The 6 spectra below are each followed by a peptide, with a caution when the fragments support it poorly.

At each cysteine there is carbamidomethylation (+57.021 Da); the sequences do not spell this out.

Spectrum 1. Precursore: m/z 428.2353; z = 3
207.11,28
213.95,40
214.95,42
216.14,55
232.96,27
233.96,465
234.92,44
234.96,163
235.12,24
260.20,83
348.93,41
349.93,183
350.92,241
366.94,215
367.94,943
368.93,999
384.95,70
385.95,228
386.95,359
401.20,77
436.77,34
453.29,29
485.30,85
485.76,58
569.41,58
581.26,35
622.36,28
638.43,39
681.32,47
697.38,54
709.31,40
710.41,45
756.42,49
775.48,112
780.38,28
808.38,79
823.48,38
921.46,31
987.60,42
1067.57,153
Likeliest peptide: SKPPHS[Phospho]PLVLK
ID confidence: 0.90
Mods: phosphorylation on S6
Precursor error: -0.4 ppm
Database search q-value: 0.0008
Species: Homo sapiens
Order taken from the database: S1-K2, P4-S6, P7-V9, L10-K11
Identified fragments: b2 (216.14), y2 (260.20), y8-H3PO4²⁺ (436.77), y9-H3PO4²⁺ (485.30), y8²⁺ (485.76), y5 (569.41), y6-H3PO4 (638.43), y7-H3PO4 (775.48), y9 (1067.57)

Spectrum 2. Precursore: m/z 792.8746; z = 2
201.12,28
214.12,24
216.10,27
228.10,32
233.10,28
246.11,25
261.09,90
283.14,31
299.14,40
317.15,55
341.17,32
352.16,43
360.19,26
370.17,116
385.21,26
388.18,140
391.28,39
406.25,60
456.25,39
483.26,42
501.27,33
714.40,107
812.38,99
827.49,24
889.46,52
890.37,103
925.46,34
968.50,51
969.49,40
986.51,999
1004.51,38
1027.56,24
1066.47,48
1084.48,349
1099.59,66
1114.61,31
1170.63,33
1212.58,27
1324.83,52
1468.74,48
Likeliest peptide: SSAAALPPGSYAS[Phospho]LGR
ID confidence: 0.65
Also possible: SSAAALPPGS[Phospho]YASLGR (prob. 0.25)
Same sequence; the site is what is uncertain.
Species: Homo sapiens
Identified fragments for the first candidate: internal AAA (214.12), b3-H2O (228.10), b3 (246.11), b4-H2O (299.14), b4 (317.15), a5 (360.19), b5-H2O (370.17), b5 (388.18), b6-H2O (483.26), b6 (501.27), y9-H3PO4 (889.46), y8 (890.37), y10-H3PO4 (986.51), y10-H2O (1066.47), y10 (1084.48), y11-H3PO4 (1099.59), y12-H3PO4 (1170.63)

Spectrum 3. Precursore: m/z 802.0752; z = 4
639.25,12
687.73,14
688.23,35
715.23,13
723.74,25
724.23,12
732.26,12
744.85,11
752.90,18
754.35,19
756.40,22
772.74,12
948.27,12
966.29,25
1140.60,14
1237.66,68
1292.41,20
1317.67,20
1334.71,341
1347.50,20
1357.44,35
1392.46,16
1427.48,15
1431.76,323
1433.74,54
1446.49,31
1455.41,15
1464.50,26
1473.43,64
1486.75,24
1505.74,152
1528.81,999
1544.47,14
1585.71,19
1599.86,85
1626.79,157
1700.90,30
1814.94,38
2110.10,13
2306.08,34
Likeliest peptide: QRS[Phospho]HS[Phospho]GTS[Phospho]PDNTAPPPPPPRPQPSHS[Phospho]R
ID confidence: 0.20
Also possible: QRS[Phospho]HS[Phospho]GTS[Phospho]PDNTAPPPPPPRPQPS[Phospho]HSR (prob. 0.15); QRS[Phospho]HSGT[Phospho]S[Phospho]PDNTAPPPPPPRPQPSHS[Phospho]R (prob. 0.10); QRS[Phospho]HSGT[Phospho]S[Phospho]PDNTAPPPPPPRPQPS[Phospho]HSR (prob. 0.10)
Same sequence; the site is what is uncertain.
Identified fragments for the first candidate: y10-H3PO4 (1140.60), y11-H3PO4 (1237.66), y12-H3PO4 (1334.71), y13-H3PO4 (1431.76), y14-H3PO4 (1528.81), y15-H3PO4 (1599.86), y14 (1626.79), y16-H3PO4 (1700.90), y17-H3PO4 (1814.94)

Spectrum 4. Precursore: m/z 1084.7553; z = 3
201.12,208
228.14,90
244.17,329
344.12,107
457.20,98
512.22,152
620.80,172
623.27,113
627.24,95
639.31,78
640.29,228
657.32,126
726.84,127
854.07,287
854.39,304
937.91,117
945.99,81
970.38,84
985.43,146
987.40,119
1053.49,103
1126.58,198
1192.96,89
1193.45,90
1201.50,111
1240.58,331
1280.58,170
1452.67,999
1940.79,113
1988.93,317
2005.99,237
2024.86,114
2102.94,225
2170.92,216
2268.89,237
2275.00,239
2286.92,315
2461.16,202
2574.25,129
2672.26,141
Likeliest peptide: LSLNNDIFEANS[Phospho]DS[Phospho]DQQSETKEDTS[Phospho]PK
ID confidence: 0.70
Also possible: LSLNNDIFEANS[Phospho]DS[Phospho]DQQSETKEDT[Phospho]SPK (prob. 0.10)
Same sequence; the site is what is uncertain.
Identified fragments for the first candidate: b2 (201.12), y2 (244.17), internal NND (344.12), internal LNND (457.20), y4 (512.22), y5 (627.24), b6-H2O (639.31), b6-NH3 (640.29), b6 (657.32), y8 (985.43), y20-H3PO4²⁺ (1192.96), y10 (1201.50)

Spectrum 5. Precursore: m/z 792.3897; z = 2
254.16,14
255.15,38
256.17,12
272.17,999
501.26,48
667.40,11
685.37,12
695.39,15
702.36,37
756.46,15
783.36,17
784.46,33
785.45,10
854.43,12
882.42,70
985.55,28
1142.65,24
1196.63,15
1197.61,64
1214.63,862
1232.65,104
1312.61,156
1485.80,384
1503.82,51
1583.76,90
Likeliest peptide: RQFS[Phospho]ALVPAFDPR
ID confidence: 0.90
Mods: phosphorylation on S4
Precursor error: -0.6 ppm
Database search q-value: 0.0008
Species: Homo sapiens
Order taken from the database: R1-S4, A5-L6, P8-D11, P12-R13
Identified fragments: y2-H2O (254.16), y2-NH3 (255.15), y2 (272.17), b4-H3PO4 (501.26), y6 (702.36), b6 (783.36), a7 (854.43), b7 (882.42), y9 (985.55), b11-H3PO4 (1214.63), b11 (1312.61)

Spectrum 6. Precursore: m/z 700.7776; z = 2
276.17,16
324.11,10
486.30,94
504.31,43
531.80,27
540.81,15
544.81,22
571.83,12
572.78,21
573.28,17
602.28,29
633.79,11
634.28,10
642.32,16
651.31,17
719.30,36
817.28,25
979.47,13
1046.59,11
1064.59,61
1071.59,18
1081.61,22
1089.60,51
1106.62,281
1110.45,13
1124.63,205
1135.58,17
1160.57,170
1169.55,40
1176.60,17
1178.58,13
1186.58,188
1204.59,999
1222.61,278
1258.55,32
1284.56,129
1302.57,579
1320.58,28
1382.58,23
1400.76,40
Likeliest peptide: S[Phospho]RS[Phospho]RTS[Phospho]PITR
ID confidence: 0.55
Also possible: S[Phospho]RSRT[Phospho]S[Phospho]PITR (prob. 0.25); S[Phospho]RS[Phospho]RT[Phospho]SPITR (prob. 0.05)
Same sequence; the site is what is uncertain.
Species: Homo sapiens
Identified fragments for the first candidate: y2 (276.17), b2 (324.11), y4 (486.30), b6-H3PO4 (817.28), y8-H3PO4 (979.47), y9-H3PO4 (1135.58)

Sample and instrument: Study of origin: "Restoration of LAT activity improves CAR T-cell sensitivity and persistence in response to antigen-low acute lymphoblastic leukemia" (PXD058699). The biological source of the sample is Homo sapiens. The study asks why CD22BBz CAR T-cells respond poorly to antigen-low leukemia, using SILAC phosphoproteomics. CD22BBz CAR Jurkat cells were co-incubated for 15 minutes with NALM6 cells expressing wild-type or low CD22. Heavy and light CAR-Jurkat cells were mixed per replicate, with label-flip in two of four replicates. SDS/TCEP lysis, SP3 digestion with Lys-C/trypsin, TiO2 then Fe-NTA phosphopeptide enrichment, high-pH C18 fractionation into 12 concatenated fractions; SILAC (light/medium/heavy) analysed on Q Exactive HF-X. Peptides were produced with trypsin as the protease. Instrument = Q Exactive HF-X. These are deconvoluted peaks, so an ion of higher charge, the precursor included, can appear at its 1+ m/z.